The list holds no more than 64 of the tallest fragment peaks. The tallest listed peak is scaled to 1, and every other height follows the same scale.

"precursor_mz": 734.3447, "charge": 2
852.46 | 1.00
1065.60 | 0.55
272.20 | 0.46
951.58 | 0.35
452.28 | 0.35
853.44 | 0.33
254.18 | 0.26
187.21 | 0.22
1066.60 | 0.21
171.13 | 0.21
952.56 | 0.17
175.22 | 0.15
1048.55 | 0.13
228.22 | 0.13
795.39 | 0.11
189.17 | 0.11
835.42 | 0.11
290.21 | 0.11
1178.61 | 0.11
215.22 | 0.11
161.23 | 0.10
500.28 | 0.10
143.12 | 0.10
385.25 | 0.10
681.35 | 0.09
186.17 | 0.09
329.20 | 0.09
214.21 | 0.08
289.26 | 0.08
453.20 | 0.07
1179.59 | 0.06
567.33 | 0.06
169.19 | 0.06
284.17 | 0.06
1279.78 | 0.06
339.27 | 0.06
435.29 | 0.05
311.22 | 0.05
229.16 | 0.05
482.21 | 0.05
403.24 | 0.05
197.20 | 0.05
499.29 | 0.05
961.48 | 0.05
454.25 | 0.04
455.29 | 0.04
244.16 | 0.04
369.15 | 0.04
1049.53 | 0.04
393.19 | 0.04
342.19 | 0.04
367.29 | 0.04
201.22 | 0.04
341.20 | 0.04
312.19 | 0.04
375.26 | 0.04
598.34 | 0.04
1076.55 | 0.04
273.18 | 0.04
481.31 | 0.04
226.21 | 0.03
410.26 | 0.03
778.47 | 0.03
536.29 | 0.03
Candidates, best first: {"TSTLNVGNNDYNR": "near certain, 99%"}
Precursor mass error: -0.1 ppm
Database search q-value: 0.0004
Observed mass: 1466.675 Da
Explained peaks:
- a2, 161.23
- b2-H2O, 171.13
- y1, 175.22
- b2, 189.17
- b3-H2O, 272.20
- y2, 289.26
- b3, 290.21
- a4, 375.26
- b4-H2O, 385.25
- b4, 403.24
- y3-NH3, 435.29
- y3, 452.28
- y3 isotope, 453.20
- b5-H2O, 499.29
- b5-NH3, 500.28
- y4, 567.33
- b6-H2O, 598.34
- y5, 681.35
- y6-NH3, 778.47
- y6, 795.39
- y7-NH3, 835.42
- y7, 852.46
- y7 isotope, 853.44
- y8, 951.58
- y8 isotope, 952.56
- y9-NH3, 1048.55
- y9-NH3 isotope, 1049.53
- y9, 1065.60
- y9 isotope, 1066.60
- y10, 1178.61
- b11, 1179.59
- y11, 1279.78

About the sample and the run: Organism: Apis mellifera. The protease used was trypsin. Fragment spectra were generated by HCD and measured on Orbitrap Exploris 240. Fragment m/z values are accurate only to about 0.5.